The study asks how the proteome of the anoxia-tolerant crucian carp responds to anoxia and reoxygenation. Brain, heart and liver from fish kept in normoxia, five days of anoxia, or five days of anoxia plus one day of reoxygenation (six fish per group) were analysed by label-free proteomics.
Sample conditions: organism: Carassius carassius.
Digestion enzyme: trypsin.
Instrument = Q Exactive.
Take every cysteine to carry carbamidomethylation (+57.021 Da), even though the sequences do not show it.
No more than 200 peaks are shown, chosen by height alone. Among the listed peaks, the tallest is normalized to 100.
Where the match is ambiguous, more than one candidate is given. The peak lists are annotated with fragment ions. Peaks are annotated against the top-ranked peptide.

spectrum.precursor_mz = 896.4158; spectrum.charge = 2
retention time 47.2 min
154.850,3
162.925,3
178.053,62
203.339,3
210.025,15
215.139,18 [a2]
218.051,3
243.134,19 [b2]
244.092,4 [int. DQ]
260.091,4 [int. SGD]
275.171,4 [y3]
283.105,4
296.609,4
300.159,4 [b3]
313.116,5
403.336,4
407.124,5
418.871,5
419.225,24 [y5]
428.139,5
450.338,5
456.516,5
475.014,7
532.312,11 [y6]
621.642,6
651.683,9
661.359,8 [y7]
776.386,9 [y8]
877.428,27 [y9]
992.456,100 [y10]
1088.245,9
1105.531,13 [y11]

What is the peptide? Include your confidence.
IEGSGDQIDTDELSGGAK
Match probability: 99%

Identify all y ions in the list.
y3, y5, y6, y7, y8, y9, y10 and y11.

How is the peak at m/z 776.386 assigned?
What appears at m/z 776.386 is y8, namely the last 8 residues (DELSGGAK), charge 1+.

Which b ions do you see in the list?
b2 and b3.